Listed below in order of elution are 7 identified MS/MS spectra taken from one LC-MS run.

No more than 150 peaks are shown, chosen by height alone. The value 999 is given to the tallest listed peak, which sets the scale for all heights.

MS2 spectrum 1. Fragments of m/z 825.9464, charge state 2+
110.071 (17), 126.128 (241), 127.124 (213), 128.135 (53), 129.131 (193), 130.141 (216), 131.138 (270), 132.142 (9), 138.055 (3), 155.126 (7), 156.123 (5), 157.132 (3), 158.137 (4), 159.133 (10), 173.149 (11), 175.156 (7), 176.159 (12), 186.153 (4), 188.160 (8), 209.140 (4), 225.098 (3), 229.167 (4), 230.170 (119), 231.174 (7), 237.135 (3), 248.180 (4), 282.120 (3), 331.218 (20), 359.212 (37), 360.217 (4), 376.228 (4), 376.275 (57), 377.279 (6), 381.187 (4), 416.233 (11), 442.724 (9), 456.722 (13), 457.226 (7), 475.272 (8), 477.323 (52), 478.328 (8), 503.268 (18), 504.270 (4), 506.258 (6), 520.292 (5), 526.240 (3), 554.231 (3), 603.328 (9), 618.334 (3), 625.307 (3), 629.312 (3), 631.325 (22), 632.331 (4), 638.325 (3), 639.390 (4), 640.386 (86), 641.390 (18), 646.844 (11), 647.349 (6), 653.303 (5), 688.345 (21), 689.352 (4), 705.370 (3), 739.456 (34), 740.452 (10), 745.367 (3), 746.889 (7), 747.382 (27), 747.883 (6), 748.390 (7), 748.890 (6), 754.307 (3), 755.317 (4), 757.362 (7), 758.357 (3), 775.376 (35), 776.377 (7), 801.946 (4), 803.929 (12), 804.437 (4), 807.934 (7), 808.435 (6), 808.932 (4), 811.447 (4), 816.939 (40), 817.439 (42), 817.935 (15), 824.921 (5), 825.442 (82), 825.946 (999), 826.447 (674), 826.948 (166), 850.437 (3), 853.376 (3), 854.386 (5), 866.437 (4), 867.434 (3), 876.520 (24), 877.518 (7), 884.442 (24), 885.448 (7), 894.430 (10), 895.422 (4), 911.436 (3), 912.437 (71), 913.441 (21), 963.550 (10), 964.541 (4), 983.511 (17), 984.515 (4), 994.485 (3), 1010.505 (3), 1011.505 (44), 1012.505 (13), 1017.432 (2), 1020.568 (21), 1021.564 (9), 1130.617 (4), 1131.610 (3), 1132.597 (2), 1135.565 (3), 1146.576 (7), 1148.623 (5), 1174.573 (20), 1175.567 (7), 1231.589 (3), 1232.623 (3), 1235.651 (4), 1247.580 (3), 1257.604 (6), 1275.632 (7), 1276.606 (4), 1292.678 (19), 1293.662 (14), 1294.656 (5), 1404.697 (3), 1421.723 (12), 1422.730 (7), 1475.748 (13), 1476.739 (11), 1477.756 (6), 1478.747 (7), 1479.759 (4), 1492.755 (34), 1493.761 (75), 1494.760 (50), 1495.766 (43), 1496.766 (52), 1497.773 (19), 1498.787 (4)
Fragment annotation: 110.071 [imm H], 126.128 [tag reporter], 127.124 [tag reporter], 128.135 [tag reporter], 129.131 [tag reporter], 130.141 [tag reporter], 131.138 [tag reporter], 132.142 [tag reporter isotope], 209.140 [int. HV-CO], 225.098 [int. SH], 230.170 [cleaved tag], 231.174 [cleaved tag isotope], 237.135 [int. HV], 282.120 [int. GSH], 331.218 [a1], 359.212 [b1], 360.217 [b1 isotope], 376.275 [y1], 377.279 [y1 isotope], 381.187 [int. GSHV], 416.233 [b2], 456.722 [b7++], 457.226 [b7++ isotope], 475.272 [a3], 477.323 [y2], 478.328 [y2 isotope], 503.268 [b3], 504.270 [b3 isotope], 506.258 [b8++], 603.328 [a4], 618.334 [y9++], 629.312 [b10-H2O++], 631.325 [b4], 632.331 [b4 isotope], 638.325 [y10-NH3++], 640.386 [y3], 641.390 [y3 isotope], 646.844 [y10++], 647.349 [y10++ isotope], 688.345 [b5], 689.352 [b5 isotope], 739.456 [y4], 747.382 [a6], 748.390 [a6 isotope], 757.362 [b6-H2O], 775.376 [b6], 776.377 [b6 isotope], 816.939 [p-H2O++], 817.439 [p-H2O++ isotope], 817.935 [p-H2O++ 2nd isotope], 825.946 [p++], 826.447 [p++ isotope], 826.948 [p++ 2nd isotope], 876.520 [y5], 877.518 [y5 isotope], 884.442 [a7], 885.448 [a7 isotope], 894.430 [b7-H2O], 912.437 [b7], 913.441 [b7 isotope], 963.550 [y6], 983.511 [a8], 984.515 [a8 isotope], 994.485 [b8-NH3], 1011.505 [b8], 1012.505 [b8 isotope], 1020.568 [y7], 1021.564 [y7 isotope], 1130.617 [y8-H2O], 1146.576 [a9], 1148.623 [y8], 1174.573 [b9], 1175.567 [b9 isotope], 1235.651 [y9], 1257.604 [b10-H2O], 1275.632 [b10], 1292.678 [y10]
Peptide: (tmt)-EGSQGSHVYTK(tmt)
Reliability: 99%

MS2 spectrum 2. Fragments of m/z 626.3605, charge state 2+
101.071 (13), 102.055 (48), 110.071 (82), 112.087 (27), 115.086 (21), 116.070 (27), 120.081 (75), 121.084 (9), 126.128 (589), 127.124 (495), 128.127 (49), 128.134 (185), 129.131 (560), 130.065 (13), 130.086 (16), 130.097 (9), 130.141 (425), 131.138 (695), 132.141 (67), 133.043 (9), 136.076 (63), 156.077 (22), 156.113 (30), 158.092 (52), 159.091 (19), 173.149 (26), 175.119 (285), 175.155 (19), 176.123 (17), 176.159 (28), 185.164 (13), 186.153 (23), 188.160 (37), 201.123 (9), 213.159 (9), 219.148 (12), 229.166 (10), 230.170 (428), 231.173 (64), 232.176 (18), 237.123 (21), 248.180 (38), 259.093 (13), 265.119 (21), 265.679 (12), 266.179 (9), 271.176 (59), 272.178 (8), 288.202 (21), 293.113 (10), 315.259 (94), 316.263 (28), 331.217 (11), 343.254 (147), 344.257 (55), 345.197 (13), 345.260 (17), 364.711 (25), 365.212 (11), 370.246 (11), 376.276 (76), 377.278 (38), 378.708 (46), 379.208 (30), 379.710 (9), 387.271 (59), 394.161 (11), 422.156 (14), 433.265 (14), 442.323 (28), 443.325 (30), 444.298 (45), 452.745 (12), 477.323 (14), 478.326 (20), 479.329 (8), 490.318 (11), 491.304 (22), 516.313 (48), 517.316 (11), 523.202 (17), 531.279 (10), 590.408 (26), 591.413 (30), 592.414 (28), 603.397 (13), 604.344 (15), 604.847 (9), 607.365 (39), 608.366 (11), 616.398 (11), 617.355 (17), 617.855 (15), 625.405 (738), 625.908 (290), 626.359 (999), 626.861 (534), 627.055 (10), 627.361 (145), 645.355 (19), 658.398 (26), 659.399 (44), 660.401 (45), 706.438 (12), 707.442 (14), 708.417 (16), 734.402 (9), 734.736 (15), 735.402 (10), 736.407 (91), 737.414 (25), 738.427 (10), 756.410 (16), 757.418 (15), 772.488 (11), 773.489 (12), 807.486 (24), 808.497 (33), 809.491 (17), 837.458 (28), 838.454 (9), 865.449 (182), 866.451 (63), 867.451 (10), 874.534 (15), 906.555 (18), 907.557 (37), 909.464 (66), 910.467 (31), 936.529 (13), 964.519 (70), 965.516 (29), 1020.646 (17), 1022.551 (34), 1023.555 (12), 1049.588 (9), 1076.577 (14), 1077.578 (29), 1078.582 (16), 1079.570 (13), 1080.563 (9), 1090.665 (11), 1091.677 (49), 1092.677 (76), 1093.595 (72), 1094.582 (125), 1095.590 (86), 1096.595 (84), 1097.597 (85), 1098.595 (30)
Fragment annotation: 102.055 [imm E], 112.087 [imm R-NH3], 126.128 [tag reporter], 127.124 [tag reporter], 128.127 [tag reporter], 128.134 [tag reporter], 129.131 [tag reporter], 130.141 [tag reporter], 131.138 [tag reporter], 132.141 [tag reporter isotope], 136.076 [imm Y], 158.092 [y1-NH3], 175.119 [y1], 176.123 [y1 isotope], 230.170 [cleaved tag], 231.173 [cleaved tag isotope], 232.176 [cleaved tag 2nd isotope], 271.176 [y2-NH3], 272.178 [y2-NH3 isotope], 288.202 [y2], 315.259 [a1], 316.263 [a1 isotope], 343.254 [b1], 344.257 [b1 isotope], 345.260 [b1 2nd isotope], 370.246 [y3-NH3], 387.271 [y3], 394.161 [int. TYE], 422.156 [int. YEE], 444.298 [b2], 516.313 [y4], 517.316 [y4 isotope], 523.202 [int. TYEE], 607.365 [b3], 608.366 [b3 isotope], 617.355 [p-H2O++], 617.855 [p-H2O++ isotope], 626.359 [p++], 626.861 [p++ isotope], 627.361 [p++ 2nd isotope], 645.355 [y5], 736.407 [b4], 737.414 [b4 isotope], 837.458 [a5], 865.449 [b5], 866.451 [b5 isotope], 867.451 [b5 2nd isotope], 909.464 [y7], 910.467 [y7 isotope], 936.529 [a6], 964.519 [b6], 965.516 [b6 isotope]
Peptide: (tmt)-LTYEEVLR
Reliability: 99%

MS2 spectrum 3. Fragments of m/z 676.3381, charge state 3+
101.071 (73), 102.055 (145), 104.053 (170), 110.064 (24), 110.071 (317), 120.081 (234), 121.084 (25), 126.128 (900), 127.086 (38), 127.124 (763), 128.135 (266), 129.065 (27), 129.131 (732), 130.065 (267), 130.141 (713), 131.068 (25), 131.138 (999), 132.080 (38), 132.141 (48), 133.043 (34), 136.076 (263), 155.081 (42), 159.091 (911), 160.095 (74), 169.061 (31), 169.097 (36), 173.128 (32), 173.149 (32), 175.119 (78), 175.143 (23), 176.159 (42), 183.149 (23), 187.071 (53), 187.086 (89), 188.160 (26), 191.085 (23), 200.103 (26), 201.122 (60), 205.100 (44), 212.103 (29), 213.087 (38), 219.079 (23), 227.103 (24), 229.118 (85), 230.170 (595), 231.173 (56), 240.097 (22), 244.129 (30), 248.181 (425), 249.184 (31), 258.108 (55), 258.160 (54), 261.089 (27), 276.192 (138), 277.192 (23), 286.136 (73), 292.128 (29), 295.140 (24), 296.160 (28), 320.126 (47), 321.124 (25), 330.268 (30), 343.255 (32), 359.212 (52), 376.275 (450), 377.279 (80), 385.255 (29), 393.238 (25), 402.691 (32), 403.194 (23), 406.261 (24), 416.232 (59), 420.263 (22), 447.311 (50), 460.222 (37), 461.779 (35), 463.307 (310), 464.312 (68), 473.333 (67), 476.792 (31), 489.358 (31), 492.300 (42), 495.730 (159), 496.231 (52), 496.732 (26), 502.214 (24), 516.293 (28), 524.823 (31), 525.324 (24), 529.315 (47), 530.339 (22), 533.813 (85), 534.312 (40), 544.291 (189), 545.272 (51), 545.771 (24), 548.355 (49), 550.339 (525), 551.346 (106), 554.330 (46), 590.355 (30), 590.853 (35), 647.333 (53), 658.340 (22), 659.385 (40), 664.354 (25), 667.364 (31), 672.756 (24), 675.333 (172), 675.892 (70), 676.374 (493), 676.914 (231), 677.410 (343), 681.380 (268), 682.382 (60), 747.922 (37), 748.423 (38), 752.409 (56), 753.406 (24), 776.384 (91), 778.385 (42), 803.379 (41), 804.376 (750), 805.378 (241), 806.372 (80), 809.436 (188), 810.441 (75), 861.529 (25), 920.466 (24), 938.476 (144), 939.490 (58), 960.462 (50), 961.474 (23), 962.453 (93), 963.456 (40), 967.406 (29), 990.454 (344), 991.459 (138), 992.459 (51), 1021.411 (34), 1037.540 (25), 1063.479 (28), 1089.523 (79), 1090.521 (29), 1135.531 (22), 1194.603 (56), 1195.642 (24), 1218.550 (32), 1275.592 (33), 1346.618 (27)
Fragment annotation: 101.071 [imm Q], 102.055 [imm E], 104.053 [imm M], 126.128 [tag reporter], 127.124 [tag reporter], 128.135 [tag reporter], 129.065 [int. GA], 129.131 [tag reporter], 130.141 [tag reporter], 131.138 [tag reporter], 132.141 [tag reporter isotope], 159.091 [imm W], 160.095 [imm W isotope], 169.061 [int. EG-H2O], 187.071 [int. EG], 191.085 [int. MS-CO], 201.122 [int. VE-CO], 219.079 [int. MS], 229.118 [int. VE], 230.170 [cleaved tag], 231.173 [cleaved tag isotope], 240.097 [int. EGA-H2O], 258.108 [int. EGA], 261.089 [int. ME], 359.212 [b1], 376.275 [y1], 377.279 [y1 isotope], 416.232 [b2], 463.307 [y2], 464.312 [y2 isotope], 516.293 [a3], 544.291 [b3], 550.339 [y3], 551.346 [y3 isotope], 664.354 [y4-NH3], 681.380 [y4], 682.382 [y4 isotope], 752.409 [y5], 753.406 [y5 isotope], 776.384 [a5], 804.376 [b5], 805.378 [b5 isotope], 809.436 [y6], 810.441 [y6 isotope], 920.466 [y7-H2O], 938.476 [y7], 962.453 [a6], 963.456 [a6 isotope], 990.454 [b6], 991.459 [b6 isotope], 992.459 [b6 2nd isotope], 1037.540 [y8], 1089.523 [b7], 1090.521 [b7 isotope], 1218.550 [b8], 1275.592 [b9], 1346.618 [b10]
Peptide: (tmt)-EGQMEWVEGAMSSK(tmt)
Reliability: 99%

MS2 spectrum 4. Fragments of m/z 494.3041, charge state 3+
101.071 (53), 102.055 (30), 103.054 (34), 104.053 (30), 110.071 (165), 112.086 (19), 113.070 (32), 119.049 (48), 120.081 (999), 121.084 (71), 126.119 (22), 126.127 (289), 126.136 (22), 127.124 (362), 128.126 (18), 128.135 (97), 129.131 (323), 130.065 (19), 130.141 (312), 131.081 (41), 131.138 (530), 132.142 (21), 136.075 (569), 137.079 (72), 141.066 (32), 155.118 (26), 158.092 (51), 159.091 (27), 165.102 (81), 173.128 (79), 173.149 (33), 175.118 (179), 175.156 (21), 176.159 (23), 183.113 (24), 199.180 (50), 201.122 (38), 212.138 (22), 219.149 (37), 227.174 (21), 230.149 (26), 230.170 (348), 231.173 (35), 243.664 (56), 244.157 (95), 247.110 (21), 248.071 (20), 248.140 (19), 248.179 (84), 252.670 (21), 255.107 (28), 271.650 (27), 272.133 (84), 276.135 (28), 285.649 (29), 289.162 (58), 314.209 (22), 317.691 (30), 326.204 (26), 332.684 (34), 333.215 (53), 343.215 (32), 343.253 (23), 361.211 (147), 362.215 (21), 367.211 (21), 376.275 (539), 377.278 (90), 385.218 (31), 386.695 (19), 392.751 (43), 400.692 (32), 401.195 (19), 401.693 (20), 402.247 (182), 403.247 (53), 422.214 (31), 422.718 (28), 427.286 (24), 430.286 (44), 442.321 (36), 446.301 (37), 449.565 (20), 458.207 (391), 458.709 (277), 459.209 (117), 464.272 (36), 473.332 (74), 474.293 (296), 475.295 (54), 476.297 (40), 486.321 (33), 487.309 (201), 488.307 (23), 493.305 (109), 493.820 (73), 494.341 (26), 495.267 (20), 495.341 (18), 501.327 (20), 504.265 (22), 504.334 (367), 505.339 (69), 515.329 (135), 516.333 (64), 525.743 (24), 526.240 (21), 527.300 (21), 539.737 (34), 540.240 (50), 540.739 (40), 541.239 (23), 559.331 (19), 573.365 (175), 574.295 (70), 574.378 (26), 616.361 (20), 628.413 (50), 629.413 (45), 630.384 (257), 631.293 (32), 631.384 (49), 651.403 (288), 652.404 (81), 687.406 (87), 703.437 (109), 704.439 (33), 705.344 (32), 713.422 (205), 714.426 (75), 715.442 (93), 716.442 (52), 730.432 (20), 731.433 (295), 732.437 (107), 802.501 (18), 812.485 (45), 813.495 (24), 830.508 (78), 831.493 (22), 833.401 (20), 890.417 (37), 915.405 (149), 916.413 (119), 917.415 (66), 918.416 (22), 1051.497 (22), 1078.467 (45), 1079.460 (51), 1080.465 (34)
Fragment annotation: 101.071 [imm Q], 104.053 [imm M], 120.081 [imm F], 121.084 [imm F isotope], 126.119 [tag reporter], 126.127 [tag reporter], 126.136 [tag reporter], 127.124 [tag reporter], 128.126 [tag reporter], 128.135 [tag reporter], 129.131 [tag reporter], 130.141 [tag reporter], 131.138 [tag reporter], 132.142 [tag reporter isotope], 173.128 [int. TV-CO], 183.113 [int. TV-H2O], 201.122 [int. TV], 230.170 [cleaved tag], 231.173 [cleaved tag isotope], 244.157 [y2-NH3++], 248.140 [int. FQ-CO], 252.670 [y2++], 276.135 [int. FQ], 317.691 [y3-NH3++], 326.204 [y3++], 333.215 [a1], 361.211 [b1], 362.215 [b1 isotope], 376.275 [y1], 377.278 [y1 isotope], 446.301 [a2], 474.293 [b2], 475.295 [b2 isotope], 486.321 [y2-H2O], 487.309 [y2-NH3], 504.334 [y2], 505.339 [y2 isotope], 573.365 [b3], 630.384 [b4], 631.384 [b4 isotope], 651.403 [y3], 652.404 [y3 isotope], 703.437 [a5], 704.439 [a5 isotope], 713.422 [b5-H2O], 714.426 [b5-H2O isotope], 731.433 [b5], 732.437 [b5 isotope], 802.501 [a6], 812.485 [b6-H2O], 813.495 [b6-H2O isotope], 830.508 [b6]
Peptide: (tmt)-MLVGTVFQK(tmt)
Reliability: 99%

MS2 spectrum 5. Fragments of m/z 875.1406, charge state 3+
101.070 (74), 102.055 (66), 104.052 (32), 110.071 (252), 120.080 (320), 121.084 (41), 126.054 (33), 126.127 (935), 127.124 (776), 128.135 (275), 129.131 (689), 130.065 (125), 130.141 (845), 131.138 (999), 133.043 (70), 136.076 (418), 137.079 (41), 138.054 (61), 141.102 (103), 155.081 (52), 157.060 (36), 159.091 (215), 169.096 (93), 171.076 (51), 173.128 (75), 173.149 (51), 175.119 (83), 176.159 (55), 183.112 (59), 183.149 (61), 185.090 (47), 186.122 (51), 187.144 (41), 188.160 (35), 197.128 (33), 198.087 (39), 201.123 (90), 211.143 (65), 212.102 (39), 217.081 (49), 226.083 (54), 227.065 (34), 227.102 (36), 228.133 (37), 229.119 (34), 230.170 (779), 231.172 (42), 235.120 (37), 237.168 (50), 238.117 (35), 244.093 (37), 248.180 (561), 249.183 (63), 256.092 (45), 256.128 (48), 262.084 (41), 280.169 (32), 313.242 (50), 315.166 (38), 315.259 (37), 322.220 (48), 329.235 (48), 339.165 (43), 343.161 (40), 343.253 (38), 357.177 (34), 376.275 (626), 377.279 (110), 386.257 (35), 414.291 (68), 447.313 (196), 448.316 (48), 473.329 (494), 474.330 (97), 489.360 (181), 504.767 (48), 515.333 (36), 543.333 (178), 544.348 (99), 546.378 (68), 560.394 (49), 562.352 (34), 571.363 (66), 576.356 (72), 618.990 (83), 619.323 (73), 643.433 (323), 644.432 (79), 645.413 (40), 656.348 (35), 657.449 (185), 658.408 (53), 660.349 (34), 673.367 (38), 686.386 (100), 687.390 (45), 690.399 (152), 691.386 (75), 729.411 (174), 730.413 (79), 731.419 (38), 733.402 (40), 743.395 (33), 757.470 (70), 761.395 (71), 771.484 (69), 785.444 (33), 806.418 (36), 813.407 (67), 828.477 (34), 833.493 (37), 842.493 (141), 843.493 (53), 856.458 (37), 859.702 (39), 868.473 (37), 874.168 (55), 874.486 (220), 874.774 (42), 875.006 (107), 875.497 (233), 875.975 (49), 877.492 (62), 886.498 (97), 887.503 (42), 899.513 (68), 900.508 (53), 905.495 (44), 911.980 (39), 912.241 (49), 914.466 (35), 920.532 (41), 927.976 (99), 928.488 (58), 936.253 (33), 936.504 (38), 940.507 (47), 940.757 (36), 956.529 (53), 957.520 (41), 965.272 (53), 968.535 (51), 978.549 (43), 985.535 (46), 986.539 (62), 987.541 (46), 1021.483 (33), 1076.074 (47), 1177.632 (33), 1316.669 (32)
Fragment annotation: 102.055 [imm E], 120.080 [imm F], 121.084 [imm F isotope], 126.127 [tag reporter], 127.124 [tag reporter], 128.135 [tag reporter], 129.131 [tag reporter], 130.141 [tag reporter], 131.138 [tag reporter], 133.043 [imm C(cam)], 159.091 [imm W], 228.133 [int. LGG], 230.170 [cleaved tag], 231.172 [cleaved tag isotope], 376.275 [y1], 377.279 [y1 isotope], 414.291 [b2], 489.360 [y2], 515.333 [a3], 543.333 [b3], 560.394 [y3], 657.449 [y4], 729.411 [b4], 730.413 [b4 isotope], 731.419 [b4 2nd isotope], 771.484 [y5], 842.493 [b5], 843.493 [b5 isotope], 899.513 [b6], 956.529 [b7], 1316.669 [b10]
Peptide: (tmt)-ALEWLGGIC(cam)SGGSTSFNPALK(tmt)
Reliability: 99%

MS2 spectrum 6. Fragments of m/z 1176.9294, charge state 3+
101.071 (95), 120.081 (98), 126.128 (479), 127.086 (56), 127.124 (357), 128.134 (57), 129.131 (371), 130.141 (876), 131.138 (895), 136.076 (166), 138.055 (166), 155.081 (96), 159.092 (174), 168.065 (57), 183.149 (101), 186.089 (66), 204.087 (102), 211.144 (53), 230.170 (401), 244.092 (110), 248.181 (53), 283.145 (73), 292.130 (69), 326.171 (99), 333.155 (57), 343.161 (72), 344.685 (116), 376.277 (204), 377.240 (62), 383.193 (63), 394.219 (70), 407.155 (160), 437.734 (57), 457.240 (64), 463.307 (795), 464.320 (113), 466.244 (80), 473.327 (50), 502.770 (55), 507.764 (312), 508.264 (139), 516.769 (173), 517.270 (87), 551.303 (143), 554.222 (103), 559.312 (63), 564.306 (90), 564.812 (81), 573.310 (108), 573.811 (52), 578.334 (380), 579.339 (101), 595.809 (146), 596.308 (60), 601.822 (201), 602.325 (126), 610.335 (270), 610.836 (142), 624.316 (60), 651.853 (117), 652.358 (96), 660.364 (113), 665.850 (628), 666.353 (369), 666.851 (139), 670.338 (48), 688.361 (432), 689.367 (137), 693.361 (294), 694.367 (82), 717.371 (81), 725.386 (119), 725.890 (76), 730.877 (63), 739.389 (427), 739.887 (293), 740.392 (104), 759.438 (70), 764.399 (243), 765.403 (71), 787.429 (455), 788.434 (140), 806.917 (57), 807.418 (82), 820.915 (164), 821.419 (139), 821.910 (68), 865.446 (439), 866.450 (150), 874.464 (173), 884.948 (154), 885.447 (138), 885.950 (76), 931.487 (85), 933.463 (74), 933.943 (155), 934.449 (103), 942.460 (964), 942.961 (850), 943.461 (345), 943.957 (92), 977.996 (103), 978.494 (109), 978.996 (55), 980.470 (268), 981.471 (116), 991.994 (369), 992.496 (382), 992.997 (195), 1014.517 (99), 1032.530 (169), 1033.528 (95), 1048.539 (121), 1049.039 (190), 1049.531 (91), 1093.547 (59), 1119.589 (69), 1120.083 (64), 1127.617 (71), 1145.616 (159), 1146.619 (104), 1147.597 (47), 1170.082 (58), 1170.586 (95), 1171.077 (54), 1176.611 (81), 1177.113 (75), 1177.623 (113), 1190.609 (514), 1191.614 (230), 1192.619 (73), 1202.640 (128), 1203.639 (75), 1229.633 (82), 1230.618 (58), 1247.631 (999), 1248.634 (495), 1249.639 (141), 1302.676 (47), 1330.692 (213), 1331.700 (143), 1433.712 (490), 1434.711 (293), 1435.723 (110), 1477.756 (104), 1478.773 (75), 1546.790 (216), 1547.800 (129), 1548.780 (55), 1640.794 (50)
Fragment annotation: 101.071 [imm Q], 120.081 [imm F], 126.128 [tag reporter], 127.086 [int. GP-CO], 127.124 [tag reporter], 128.134 [tag reporter], 129.131 [tag reporter], 130.141 [tag reporter], 131.138 [tag reporter], 136.076 [imm Y], 155.081 [int. GP], 159.092 [imm W], 183.149 [int. PL-CO], 186.089 [int. GQ], 211.144 [int. PL], 230.170 [cleaved tag], 244.092 [int. QD], 292.130 [int. YQ], 326.171 [int. PLD], 333.155 [int. GQF], 343.161 [int. QDV], 344.685 [b4++], 376.277 [y1], 377.240 [b1], 383.193 [int. GPLD], 394.219 [b5++], 407.155 [int. YQD], 437.734 [b6++], 457.240 [b7-H2O++], 463.307 [y2], 466.244 [b7++], 507.764 [b8-H2O++], 508.264 [b8-H2O++ isotope], 516.769 [b8++], 517.270 [b8++ isotope], 551.303 [b3], 554.222 [int. FYQD], 564.306 [b9-H2O++], 564.812 [b9-H2O++ isotope], 573.310 [b9++], 573.811 [b9++ isotope], 578.334 [y3], 579.339 [y3 isotope], 595.809 [y9++], 596.308 [y9++ isotope], 601.822 [b10++], 602.325 [b10++ isotope], 624.316 [y10++], 660.364 [a4], 665.850 [b11++], 666.353 [b11++ isotope], 666.851 [b11++ 2nd isotope], 688.361 [b4], 689.367 [b4 isotope], 693.361 [y4], 694.367 [y4 isotope], 730.877 [b12-NH3++], 739.389 [b12++], 739.887 [b12++ isotope], 740.392 [b12++ 2nd isotope], 759.438 [a5], 764.399 [y5], 765.403 [y5 isotope], 787.429 [b5], 788.434 [b5 isotope], 820.915 [b13++], 821.419 [b13++ isotope], 865.446 [y6], 866.450 [y6 isotope], 874.464 [b6], 884.948 [b14++], 885.447 [b14++ isotope], 885.950 [b14++ 2nd isotope], 931.487 [b7], 933.463 [b15-H2O++], 933.943 [b15-NH3++], 934.449 [b15-NH3++ isotope], 942.460 [b15++], 942.961 [b15++ isotope], 943.461 [b15++ 2nd isotope], 943.957 [b15++ 3rd isotope], 980.470 [y7], 981.471 [y7 isotope], 991.994 [b16++], 992.496 [b16++ isotope], 992.997 [b16++ 2nd isotope], 1014.517 [b8-H2O], 1032.530 [b8], 1033.528 [b8 isotope], 1048.539 [b17++], 1049.039 [b17++ isotope], 1093.547 [y8], 1145.616 [b9], 1146.619 [b9 isotope], 1170.082 [b19++], 1170.586 [b19++ isotope], 1190.609 [y9], 1191.614 [y9 isotope], 1192.619 [y9 2nd isotope], 1202.640 [b10], 1203.639 [b10 isotope], 1229.633 [y10-H2O], 1247.631 [y10], 1248.634 [y10 isotope], 1249.639 [y10 2nd isotope], 1330.692 [b11], 1331.700 [b11 isotope], 1433.712 [y11], 1434.711 [y11 isotope], 1435.723 [y11 2nd isotope], 1477.756 [b12], 1546.790 [y12], 1547.800 [y12 isotope]
Peptide: (tmt)-FSSHVSGTLGQFYQDVLWGPLDTADDSK(tmt)
Reliability: 99%

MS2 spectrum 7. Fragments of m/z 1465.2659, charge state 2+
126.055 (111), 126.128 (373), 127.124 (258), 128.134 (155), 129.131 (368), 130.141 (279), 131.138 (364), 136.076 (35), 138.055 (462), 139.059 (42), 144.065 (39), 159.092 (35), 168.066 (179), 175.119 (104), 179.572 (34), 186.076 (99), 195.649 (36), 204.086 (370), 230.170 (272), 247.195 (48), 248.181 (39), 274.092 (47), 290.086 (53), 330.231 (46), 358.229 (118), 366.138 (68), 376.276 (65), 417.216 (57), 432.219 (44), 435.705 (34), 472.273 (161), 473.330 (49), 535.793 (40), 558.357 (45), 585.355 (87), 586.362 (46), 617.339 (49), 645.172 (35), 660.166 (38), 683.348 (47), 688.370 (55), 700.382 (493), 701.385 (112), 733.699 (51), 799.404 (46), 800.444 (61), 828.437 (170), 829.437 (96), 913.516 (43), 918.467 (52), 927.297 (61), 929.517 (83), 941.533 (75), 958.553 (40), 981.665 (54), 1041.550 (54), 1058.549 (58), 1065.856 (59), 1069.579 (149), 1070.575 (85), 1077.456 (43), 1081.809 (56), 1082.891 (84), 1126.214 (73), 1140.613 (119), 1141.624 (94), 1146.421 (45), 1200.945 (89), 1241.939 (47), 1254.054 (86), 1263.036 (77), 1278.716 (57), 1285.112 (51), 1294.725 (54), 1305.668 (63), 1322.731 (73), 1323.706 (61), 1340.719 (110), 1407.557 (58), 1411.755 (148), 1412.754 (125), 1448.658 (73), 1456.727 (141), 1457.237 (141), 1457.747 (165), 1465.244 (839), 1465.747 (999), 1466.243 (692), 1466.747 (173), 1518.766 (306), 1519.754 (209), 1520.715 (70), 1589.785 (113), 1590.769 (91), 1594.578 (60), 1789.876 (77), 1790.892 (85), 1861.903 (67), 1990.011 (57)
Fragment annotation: 126.128 [tag reporter], 127.124 [tag reporter], 128.134 [tag reporter], 129.131 [tag reporter], 130.141 [tag reporter], 131.138 [tag reporter], 136.076 [imm Y], 175.119 [y1], 230.170 [cleaved tag], 330.231 [a1], 358.229 [b1], 417.216 [y3], 472.273 [b2], 585.355 [b3], 586.362 [b3 isotope], 617.339 [y5], 683.348 [b4-NH3], 688.370 [y6], 700.382 [b4], 701.385 [b4 isotope], 799.404 [y7-NH3], 800.444 [a5], 828.437 [b5], 829.437 [b5 isotope], 929.517 [y8], 941.533 [b6], 1041.550 [y9-NH3], 1058.549 [y9], 1069.579 [b7], 1070.575 [b7 isotope], 1140.613 [b8], 1141.624 [b8 isotope], 1322.731 [b10-H2O], 1323.706 [b10-NH3], 1340.719 [b10], 1411.755 [b11], 1412.754 [b11 isotope], 1456.727 [p-NH3++], 1457.237 [p-NH3++ isotope], 1457.747 [p-NH3++ 2nd isotope], 1518.766 [y13], 1589.785 [y14], 1789.876 [y16], 1790.892 [y16 isotope]
Peptide: (tmt)-QNLDQLQASLAPYAEELQATVNQR
Reliability: 99%

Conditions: The origin of the sample is Bos taurus. Enzyme: trypsin. The instrument used was Q Exactive.